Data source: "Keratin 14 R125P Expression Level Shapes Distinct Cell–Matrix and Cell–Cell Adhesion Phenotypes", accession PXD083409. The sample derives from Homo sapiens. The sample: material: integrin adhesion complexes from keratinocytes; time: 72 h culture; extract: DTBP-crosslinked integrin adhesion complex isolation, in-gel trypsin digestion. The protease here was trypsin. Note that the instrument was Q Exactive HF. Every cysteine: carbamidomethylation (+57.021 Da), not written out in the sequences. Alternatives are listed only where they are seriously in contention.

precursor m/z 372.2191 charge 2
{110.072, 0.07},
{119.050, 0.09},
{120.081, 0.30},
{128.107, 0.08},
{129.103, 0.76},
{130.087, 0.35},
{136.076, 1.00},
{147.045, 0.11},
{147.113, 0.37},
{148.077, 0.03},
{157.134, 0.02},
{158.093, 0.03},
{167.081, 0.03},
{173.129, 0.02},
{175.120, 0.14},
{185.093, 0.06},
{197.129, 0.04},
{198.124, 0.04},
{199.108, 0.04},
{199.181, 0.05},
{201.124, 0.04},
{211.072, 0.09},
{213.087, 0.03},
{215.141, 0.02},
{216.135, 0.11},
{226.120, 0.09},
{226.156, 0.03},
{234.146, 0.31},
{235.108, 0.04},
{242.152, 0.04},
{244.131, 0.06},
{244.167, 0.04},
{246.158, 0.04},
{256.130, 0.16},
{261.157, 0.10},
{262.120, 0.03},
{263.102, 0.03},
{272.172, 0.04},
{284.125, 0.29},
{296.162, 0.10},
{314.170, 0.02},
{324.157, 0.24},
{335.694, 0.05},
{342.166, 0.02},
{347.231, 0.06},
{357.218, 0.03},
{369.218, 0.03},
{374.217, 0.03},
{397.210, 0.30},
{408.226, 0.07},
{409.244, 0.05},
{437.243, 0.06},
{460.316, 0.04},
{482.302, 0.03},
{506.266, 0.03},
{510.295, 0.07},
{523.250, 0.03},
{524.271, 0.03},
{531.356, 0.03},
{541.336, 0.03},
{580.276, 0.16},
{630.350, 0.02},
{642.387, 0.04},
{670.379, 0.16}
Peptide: GPELLSK (45%); else GPEIISK (45%)
Leucine and isoleucine cannot be told apart here.
Observed mass: 742.424 Da
Ions assigned for the leading candidate:
- y1-H2O, 129.103
- y1-NH3, 130.087
- y1, 147.113
- y2-H2O, 216.135
- y2, 234.146
- a3, 256.130
- b3, 284.125
- y3, 347.231
- a4, 369.218
- b4, 397.210
- y4, 460.316
- a5, 482.302
- b5, 510.295